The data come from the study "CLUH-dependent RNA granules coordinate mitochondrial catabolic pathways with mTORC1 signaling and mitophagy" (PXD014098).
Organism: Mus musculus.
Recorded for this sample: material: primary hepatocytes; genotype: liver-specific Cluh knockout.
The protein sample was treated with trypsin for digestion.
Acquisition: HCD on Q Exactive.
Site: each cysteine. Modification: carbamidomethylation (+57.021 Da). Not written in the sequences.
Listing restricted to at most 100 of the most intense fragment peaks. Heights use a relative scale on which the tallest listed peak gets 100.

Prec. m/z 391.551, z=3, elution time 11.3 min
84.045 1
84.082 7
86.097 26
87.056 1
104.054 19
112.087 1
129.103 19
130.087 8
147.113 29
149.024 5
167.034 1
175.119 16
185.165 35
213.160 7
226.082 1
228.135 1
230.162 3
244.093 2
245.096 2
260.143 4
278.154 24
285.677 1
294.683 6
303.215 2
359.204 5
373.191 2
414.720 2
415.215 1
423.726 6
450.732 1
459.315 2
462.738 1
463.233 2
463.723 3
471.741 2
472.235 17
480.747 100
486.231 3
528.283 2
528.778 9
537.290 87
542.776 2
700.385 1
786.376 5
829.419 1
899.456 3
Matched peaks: y1 +R at 175.119; y2 +K at 303.215; y3 +R at 459.315; y3++ at 230.162; y4++ +E at 294.683; y5++ +E at 359.204; y6++ +E at 423.726; y7++ +N at 480.747; y8++ +L at 537.290; b2 +VL at 213.160; y4-H2O++ at 285.677; y6-NH3 at 829.419; y6-H2O++ at 414.720; y6-NH3++ at 415.215; y7-H2O++ at 471.741; y7-NH3++ at 472.235; y8-H2O++ at 528.283; y8-NH3++ at 528.778; a2 at 185.165; int NE-H2O at 226.082; int LN at 228.135; int NE at 244.093; immonium E-H2O at 84.045; immonium K-NH3 at 84.082; immonium L/I at 86.097; immonium N at 87.056; immonium R-NH3 at 112.087
Proposed peptide: VLNEEERKR
Confidence: 99%
Not ruled out: -
Modifications: none
Calculated mass: 1171.6309 Da
Matched intensity: 72%
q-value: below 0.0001
Source protein: Catalase (Cat, P24270)
Species: Mus musculus
Neutral mass: 1171.631 Da
Residues whose order the peaks leave open: none